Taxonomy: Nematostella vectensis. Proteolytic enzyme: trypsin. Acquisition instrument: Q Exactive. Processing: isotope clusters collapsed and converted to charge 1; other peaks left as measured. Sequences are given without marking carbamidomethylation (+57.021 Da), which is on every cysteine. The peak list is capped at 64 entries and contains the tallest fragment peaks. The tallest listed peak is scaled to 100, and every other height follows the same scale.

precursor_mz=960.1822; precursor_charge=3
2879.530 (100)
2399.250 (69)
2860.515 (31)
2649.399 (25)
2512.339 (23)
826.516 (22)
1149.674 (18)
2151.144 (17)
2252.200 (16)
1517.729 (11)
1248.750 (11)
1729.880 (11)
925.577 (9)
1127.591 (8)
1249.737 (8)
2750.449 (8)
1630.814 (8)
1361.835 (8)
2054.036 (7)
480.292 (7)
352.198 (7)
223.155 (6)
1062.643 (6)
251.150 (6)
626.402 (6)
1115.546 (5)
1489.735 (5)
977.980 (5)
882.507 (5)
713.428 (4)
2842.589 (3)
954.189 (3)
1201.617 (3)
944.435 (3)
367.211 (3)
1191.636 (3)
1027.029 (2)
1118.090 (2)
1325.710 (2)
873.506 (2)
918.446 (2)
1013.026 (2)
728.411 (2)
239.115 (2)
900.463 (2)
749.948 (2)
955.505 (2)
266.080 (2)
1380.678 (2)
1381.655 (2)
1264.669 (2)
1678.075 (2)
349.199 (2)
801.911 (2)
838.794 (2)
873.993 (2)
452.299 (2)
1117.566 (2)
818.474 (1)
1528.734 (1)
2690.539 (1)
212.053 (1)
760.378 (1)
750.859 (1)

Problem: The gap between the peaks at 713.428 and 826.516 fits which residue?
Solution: Subtraction gives 113.088, which matches the residue mass of leucine or isoleucine (L/I) (113.084).

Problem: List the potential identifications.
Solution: KTHIFTGNTDQHHIVSHVISPAVIAR (prob. 0.99)

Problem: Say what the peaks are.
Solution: y6 626.402 | y7 713.428 | y8 826.516 | y9 925.577 | y10 1062.643 | y11 1149.674 | y12 1248.750 | y13 1361.835 | y14^2 749.948 | y15^2 818.474 | y16^2 882.507 | y20 2151.144 | y21 2252.200 | y22 2399.250 | y23 2512.339 | y24 2649.399 | y25 2750.449 | b3 367.211 | b4 480.292 | b6 728.411 | b10 1115.546 | b12 1380.678 | b13 1517.729 | b14 1630.814 | b15 1729.880 | b18^2 1027.029 | y16-H2O^2 873.506 | y16-NH3^2 873.993 | y22-NH3^2 1191.636 | b3-H2O 349.199 | b13-NH3^2 750.859 | b20-H2O^2 1118.090 | a4 452.299 | a13 1489.735 | precursor-H2O^3 954.189 | internal-HI-CO 223.155 | internal-TH 239.115 | internal-HI 251.150 | internal-THI 352.198

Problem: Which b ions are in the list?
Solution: b3, b4, b6, b10, b12, b13, b14, b15 and b18.

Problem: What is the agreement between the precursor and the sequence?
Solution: The mass error is -4.0 ppm, as the calculated m/z is 960.1860.

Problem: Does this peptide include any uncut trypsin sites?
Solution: The count is 1, after K1.

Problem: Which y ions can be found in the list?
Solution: y6, y7, y8, y9, y10, y11, y12, y13, y14, y15, y16, y20, y21, y22, y23, y24 and y25.